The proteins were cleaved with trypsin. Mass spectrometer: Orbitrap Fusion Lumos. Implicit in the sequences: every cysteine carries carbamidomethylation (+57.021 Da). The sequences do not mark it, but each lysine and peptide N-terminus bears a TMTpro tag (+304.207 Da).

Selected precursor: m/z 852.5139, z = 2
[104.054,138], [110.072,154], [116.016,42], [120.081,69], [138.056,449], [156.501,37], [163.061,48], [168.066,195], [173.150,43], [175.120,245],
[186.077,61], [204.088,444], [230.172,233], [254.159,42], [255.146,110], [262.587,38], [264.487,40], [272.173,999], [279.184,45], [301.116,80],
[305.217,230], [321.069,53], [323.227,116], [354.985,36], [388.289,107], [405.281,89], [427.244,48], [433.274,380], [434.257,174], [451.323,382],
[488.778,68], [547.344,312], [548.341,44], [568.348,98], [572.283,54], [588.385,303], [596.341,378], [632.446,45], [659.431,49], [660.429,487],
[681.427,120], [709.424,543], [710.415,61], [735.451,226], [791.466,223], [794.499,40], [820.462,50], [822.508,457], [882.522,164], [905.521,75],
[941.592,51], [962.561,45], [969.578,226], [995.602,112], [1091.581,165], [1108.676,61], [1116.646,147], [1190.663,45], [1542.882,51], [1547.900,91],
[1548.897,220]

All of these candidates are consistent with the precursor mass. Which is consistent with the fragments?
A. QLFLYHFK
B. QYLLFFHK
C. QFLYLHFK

B, QYLLFFHK. How many b and y ions does each candidate match? 4 for A, 11 for B and 4 for C.

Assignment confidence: secure
Assignments: immonium H = 110.07 | immonium F = 120.08 | cleaved tag = 305.22 | a(1) = 405.28 | b(1) = 433.27 | y(1) = 451.32 | a(2) = 568.35 | y(2) = 588.39 | b(2) = 596.34 | a(3) = 681.43 | b(3) = 709.42 | y(3) = 735.45 | b(4) = 822.51 | y(4) = 882.52 | b(5) = 969.58 | y(5) = 995.60 | b(6) = 1116.65